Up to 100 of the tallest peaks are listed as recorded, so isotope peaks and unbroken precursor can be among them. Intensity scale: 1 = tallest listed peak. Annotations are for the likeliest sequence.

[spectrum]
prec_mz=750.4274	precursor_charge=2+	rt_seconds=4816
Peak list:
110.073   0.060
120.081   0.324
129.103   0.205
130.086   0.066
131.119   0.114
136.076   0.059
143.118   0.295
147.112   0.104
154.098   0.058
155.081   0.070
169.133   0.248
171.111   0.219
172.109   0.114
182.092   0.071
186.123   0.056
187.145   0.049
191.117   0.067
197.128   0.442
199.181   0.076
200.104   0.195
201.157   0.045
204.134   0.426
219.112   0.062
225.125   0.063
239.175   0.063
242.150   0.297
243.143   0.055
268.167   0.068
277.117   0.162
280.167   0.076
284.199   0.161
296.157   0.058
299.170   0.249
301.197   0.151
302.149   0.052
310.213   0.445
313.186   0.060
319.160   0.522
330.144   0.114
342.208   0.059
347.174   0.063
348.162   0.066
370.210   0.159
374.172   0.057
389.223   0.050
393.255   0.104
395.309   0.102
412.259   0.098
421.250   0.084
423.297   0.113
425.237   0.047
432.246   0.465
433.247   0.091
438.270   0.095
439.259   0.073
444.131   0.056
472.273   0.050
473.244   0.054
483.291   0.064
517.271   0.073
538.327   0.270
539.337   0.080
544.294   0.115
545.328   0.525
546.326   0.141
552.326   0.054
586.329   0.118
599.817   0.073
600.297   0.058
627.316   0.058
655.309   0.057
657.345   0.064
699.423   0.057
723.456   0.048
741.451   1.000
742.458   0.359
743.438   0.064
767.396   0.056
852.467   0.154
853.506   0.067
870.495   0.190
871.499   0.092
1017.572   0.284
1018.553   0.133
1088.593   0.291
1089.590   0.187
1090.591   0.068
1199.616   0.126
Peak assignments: 741.45 = y7 | 545.33 = y5 | 319.16 = y3 | 432.25 = y4 | 310.21 = int PVL | 197.13 = int PV | 204.13 = y2 | 742.46 = y7 M+1 | 120.08 = immonium F | 242.15 = int IQ | 143.12 = a2 | 1088.59 = y10 | 1017.57 = y9 | 299.17 = int GIQ | 169.13 = int PV-CO | 171.11 = b2 | 129.10 = y1-H2O | 200.10 = int QA | 870.50 = y8 | 1089.59 = y10 M+1 | 277.12 = int FE | 284.20 = b3 | 370.21 = int GIQA | 852.47 = y8-H2O | 1199.62 = y11-NH3 | 172.11 = int QA-CO | 423.30 = int PVLI | 147.11 = y1 | 412.26 = b4 | 871.50 = y8 M+1 | 433.25 = y4 M+1 | 599.82 = y11-H2O++ | 1090.59 = y10 M+2 | 191.12 = int AF-CO | 130.09 = y1-NH3 | 483.29 = b5 | 219.11 = int AF | 313.19 = int IQA | 374.17 = int FEP | 186.12 = y2-H2O
Candidate: LGIQAFEPVLIDGK
Confidence: high
Mods: none | Molecular formula: C70H114N16O20 | Cleavages seen: 11 of 13 | Organism: Streptococcus pneumoniae | Observed mass: 1498.840 Da | Order not shown by the fragments: L1-G2, P8-V9

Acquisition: The material is from Streptococcus pneumoniae TIGR4. Experimental condition: strain: TIGR4; material: purified 70S ribosome; genotype: wild type; extract: in-gel trypsin digest, three gel slices. Protease for the digest: trypsin. MS instrument: Q Exactive HF.